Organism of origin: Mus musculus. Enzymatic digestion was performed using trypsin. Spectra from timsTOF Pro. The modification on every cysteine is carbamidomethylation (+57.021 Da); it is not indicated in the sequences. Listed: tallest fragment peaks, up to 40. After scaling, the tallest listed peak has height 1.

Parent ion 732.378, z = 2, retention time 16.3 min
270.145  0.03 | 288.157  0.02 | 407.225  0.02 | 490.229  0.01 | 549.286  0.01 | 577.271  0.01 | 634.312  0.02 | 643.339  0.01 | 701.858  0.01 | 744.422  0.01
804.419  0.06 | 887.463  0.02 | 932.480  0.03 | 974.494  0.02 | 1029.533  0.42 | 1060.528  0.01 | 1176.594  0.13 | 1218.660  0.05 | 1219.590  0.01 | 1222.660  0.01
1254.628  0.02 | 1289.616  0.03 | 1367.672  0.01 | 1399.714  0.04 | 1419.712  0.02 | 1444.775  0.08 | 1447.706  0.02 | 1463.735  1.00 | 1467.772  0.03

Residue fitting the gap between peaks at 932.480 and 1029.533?
That is a gap of 97.053, so it matches proline (P) (residue mass 97.053).

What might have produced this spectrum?
SSLFPQGLEDSKR
Match confidence: secure, 99%

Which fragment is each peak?
270.145  b3-H2O
288.157  b3
634.312  y5
804.419  y7
932.480  y8
1029.533  y9
1176.594  y10
1289.616  b12

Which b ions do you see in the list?
b3 and b12.

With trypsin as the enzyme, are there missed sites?
Missed after K12; count 1.

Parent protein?
Glutamate receptor ionotropic, NMDA 2A (Grin2a, P35436), residues 1341 to 1353.

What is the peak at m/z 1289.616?
The ion observed at m/z 1289.616 is b12. It represents the first 12 residues (SSLFPQGLEDSK), charge 1+.